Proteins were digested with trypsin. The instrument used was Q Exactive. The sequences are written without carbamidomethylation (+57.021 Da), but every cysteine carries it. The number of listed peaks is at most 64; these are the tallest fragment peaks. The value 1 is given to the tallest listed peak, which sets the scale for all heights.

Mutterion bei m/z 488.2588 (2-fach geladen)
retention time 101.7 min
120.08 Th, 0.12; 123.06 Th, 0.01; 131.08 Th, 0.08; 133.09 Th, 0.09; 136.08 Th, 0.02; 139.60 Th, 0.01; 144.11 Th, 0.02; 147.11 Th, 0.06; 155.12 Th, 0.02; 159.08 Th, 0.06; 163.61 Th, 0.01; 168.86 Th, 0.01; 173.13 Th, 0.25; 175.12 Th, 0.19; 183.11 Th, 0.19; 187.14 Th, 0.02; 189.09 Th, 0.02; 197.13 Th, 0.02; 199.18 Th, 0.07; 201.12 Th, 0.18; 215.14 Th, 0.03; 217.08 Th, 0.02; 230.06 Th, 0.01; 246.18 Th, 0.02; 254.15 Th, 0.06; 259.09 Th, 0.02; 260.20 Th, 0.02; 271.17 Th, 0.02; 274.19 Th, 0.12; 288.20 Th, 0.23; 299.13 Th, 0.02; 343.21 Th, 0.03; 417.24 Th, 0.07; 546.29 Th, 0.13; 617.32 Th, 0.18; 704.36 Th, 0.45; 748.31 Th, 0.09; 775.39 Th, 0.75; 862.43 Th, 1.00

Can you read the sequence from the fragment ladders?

The precursor, m/z 488.2588 with charge state 2+, has neutral mass 974.503 Da.

y series from the C-terminal end, starting value H2O + H+ (19.018):
y1 175.12: +156.10 = R
y2 288.20: +113.08 = L/I
y3 417.24: +129.04 = E
y4 546.29: +129.05 = E
y5 617.32: +71.03 = A
y6 704.36: +87.04 = S
y7 775.39: +71.03 = A
y8 862.43: +87.04 = S
From the final y ion to the full peptide (MH+): 113.08 = L/I

Matched peptide: ISASAEELR. Calculated mass: 974.503 Da. Telling L from I takes more than these masses.

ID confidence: very high
Fragment annotation:
- 131.08: internal-SA-CO
- 159.08: internal-SA
- 173.13: a(2)
- 175.12: y(1)
- 183.11: b(2)-H2O
- 201.12: b(2)
- 254.15: b(3)-H2O
- 259.09: internal-EE
- 271.17: y(2)-NH3
- 288.20: y(2)
- 417.24: y(3)
- 546.29: y(4)
- 617.32: y(5)
- 704.36: y(6)
- 775.39: y(7)
- 862.43: y(8)